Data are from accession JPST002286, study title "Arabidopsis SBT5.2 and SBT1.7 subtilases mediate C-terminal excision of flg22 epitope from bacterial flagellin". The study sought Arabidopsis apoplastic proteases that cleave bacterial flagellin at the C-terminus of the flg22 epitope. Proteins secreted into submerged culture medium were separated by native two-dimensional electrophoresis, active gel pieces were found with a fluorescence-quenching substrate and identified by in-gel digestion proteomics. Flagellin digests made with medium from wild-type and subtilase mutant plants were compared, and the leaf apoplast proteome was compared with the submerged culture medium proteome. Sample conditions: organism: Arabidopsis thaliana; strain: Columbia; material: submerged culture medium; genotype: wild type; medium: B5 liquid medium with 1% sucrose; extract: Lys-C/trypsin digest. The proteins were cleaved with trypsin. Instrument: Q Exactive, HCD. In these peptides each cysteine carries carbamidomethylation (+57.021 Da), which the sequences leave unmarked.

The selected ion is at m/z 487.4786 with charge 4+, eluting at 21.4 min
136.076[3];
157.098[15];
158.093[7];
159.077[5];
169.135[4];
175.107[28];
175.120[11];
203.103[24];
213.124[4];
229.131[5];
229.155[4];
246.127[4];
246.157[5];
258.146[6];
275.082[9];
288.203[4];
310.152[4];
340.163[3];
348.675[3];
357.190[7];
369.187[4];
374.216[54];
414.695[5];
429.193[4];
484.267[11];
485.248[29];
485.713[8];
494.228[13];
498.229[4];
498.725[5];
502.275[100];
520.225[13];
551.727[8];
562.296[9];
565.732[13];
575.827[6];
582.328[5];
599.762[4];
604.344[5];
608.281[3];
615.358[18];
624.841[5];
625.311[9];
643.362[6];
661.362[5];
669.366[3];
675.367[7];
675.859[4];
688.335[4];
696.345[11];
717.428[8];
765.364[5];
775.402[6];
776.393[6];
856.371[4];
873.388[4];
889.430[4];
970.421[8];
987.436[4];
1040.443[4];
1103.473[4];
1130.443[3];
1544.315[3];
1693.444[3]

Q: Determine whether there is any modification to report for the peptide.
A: Negative.

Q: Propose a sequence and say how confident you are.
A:
#1 TTPDRQQACNCIQGAAR [very strong]

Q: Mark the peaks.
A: 158.093: y1-17; 175.107: a2; 175.120: y1; 203.103: b2; 229.131: y2-17; 246.157: y2; 275.082: int(CN); 357.190: y4-17; 369.187: int(PDR); 374.216: y4; 484.267: int(RQQA); 485.248: y5-17; 502.275: y5; 615.358: y6; 625.311: int(PDRQQ); 696.345: int(PDRQQA); 775.402: y7; 889.430: y8; 1103.473: y10-17